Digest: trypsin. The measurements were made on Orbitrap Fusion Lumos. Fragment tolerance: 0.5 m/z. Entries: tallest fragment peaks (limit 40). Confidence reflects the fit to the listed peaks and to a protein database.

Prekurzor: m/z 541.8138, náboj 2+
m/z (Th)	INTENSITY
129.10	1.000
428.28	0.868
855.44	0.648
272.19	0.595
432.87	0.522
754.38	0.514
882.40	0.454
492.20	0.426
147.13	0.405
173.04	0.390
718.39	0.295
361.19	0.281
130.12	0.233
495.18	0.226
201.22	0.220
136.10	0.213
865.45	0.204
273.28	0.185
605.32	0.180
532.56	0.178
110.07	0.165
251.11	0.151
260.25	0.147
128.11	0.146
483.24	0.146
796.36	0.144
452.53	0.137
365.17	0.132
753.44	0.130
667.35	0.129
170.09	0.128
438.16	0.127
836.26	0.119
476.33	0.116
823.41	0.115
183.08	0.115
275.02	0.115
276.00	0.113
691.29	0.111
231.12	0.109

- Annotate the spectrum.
    110.07 H immonium
  129.10 y1-H2O
  147.13 y1
  260.25 y2
  361.19 y3
  365.17 b3
  428.28 y7^2
  476.33 y4
  492.20 y8^2
  605.32 y5
  718.39 y6
  823.41 b7
  855.44 y7

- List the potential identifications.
  VKHLEDTLK [near certain]

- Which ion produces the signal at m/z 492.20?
  Ion y8^2 is the peak at m/z 492.20: the last 8 residues (KHLEDTLK), charge 2+.

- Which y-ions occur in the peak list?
  y1, y2, y3, y4, y5, y6, y7 and y8.

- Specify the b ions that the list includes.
  b3 and b7.

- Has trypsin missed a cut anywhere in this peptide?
  Cleavage was missed after K2, for a total of 1.